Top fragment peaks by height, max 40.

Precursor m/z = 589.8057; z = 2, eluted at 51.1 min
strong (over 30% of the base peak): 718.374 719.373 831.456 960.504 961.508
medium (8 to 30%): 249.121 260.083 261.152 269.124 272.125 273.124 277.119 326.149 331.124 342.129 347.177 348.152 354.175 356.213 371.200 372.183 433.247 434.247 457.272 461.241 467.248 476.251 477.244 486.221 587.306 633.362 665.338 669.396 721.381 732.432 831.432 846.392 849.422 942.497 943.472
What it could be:
1) AFEIEISQNK (confident)
Modified residues: none
Formula: C52H83N13O18
Calculated monoisotopic mass: 1177.5979 Da
Share of listed intensity explained: 41%
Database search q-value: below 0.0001
Source protein: Aspartate kinase (Fjoh_2575, A5FGQ9)
Taxon: Flavobacterium johnsoniae
Observed mass: 1177.597 Da
Fragment matches:
* 831.456 = y7
* 718.374 = y6
* 960.504 = y8
* 476.251 = y4
* 348.152 = b3
* 261.152 = y2
* 942.497 = y8-H2O
* 943.472 = y8-NH3
* 433.247 = a4
* 461.241 = b4
* 372.183 = y3-NH3

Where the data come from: Biological source: Flavobacterium johnsoniae. Recorded for this sample: medium: CYE medium. Protease for the digest: trypsin. Instrument: timsTOF Pro.